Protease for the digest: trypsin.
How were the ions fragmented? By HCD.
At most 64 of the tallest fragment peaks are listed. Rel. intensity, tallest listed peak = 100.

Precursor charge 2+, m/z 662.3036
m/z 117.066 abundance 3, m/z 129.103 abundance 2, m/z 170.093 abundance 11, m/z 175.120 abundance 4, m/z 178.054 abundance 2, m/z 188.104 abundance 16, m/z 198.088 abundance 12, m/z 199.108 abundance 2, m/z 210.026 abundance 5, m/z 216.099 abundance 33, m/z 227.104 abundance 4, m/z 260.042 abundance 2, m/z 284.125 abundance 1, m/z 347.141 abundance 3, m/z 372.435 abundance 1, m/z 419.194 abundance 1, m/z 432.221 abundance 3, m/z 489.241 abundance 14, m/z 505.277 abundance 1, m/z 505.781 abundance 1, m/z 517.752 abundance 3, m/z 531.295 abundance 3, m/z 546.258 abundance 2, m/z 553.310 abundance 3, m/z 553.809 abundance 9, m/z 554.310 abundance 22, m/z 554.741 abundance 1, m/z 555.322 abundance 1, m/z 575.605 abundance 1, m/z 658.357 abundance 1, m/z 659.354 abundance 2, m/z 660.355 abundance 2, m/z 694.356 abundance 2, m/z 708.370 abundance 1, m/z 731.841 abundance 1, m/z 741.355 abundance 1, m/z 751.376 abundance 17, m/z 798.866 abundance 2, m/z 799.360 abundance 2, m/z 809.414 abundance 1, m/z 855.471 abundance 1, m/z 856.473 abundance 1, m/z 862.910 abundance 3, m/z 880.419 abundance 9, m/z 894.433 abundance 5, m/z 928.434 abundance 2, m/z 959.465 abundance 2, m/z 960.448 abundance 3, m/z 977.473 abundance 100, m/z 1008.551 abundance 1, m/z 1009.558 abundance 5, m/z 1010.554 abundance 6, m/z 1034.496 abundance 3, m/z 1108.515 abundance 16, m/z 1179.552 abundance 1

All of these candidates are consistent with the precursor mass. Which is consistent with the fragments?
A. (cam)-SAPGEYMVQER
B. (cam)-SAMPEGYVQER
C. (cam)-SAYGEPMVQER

(cam)-SAMPEGYVQER (B). Matched b and y ions per candidate: 6 for A, 12 for B and 6 for C.

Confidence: 0.85
Fragment ions: {"a1": 117.07, "y1": 175.12, "a2": 188.10, "b2-H2O": 198.09, "PE-CO internal": 199.11, "b2": 216.10, "PE internal": 227.10, "PEG internal": 284.13, "b3": 347.14, "y3": 432.22, "y8^2": 489.24, "y4": 531.30, "PEGYV internal": 546.26, "y5": 694.36, "y6": 751.38, "y7": 880.42, "y8-H2O": 959.47, "y8-NH3": 960.45, "y8": 977.47, "y9": 1108.52, "y10": 1179.55}